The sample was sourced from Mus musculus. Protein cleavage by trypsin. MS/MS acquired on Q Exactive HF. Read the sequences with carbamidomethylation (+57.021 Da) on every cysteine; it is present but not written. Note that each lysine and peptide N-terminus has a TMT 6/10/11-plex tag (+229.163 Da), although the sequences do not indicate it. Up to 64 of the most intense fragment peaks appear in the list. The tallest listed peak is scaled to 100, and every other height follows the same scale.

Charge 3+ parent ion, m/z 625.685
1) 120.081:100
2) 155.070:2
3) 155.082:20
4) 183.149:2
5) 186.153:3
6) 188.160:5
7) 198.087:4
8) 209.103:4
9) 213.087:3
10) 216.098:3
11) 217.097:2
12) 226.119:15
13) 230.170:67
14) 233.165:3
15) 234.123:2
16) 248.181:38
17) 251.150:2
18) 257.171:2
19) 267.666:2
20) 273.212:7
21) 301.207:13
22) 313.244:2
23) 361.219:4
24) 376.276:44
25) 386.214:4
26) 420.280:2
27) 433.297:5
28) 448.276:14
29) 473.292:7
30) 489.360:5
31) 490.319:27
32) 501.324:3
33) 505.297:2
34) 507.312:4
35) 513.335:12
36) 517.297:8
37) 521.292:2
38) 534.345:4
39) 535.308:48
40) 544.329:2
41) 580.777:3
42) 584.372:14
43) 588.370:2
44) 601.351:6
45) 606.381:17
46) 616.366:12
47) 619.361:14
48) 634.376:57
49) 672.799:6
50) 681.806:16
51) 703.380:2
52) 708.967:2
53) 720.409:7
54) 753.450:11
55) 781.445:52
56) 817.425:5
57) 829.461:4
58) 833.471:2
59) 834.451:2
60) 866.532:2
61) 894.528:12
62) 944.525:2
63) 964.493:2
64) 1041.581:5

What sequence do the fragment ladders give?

For the precursor at m/z 625.685 in charge state 3+, the neutral mass is 1874.033 Da.

y-ion ladder, read starting at the C-terminus, from H2O plus a proton (19.018):
y1 376.276: +357.258 = K(+229.16)
y2 490.319: +114.043 = N
y3 619.361: +129.042 = E
y4 720.409: +101.048 = T
y5 834.451: +114.042 = N
Delta (MH+ - last y): 1040.59 = a stretch of undetermined residues

Series: b; read from: N-terminus; start: a proton (1.007):
b1 301.207: +300.200 = A with the terminal +229.16
b2 448.276: +147.069 = F
b3 535.308: +87.032 = S
b4 634.376: +99.068 = V
b5 781.445: +147.069 = F
b6 894.528: +113.083 = L/I

Joining the ladders at b 894.528 and y 834.451: 147.07 = F

AFSVFLFNTENK is the matched peptide, and its calculated mass is 1874.034 Da. These steps cannot tell L from I.

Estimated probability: 99%
Assigned peaks: 120.081 imm F | 198.087 internal NT-H2O | 216.098 internal NT | 230.170 tag ion | 273.212 a1 | 301.207 b1 | 376.276 y1 | 420.280 a2 | 448.276 b2 | 473.292 y2-NH3 | 490.319 y2 | 507.312 a3 | 517.297 b3-H2O | 535.308 b3 | 601.351 y3-H2O | 606.381 a4 | 616.366 b4-H2O | 619.361 y3 | 634.376 b4 | 703.380 y4-NH3 | 720.409 y4 | 753.450 a5 | 781.445 b5 | 817.425 y5-NH3 | 834.451 y5 | 866.532 a6 | 894.528 b6 | 964.493 y6-NH3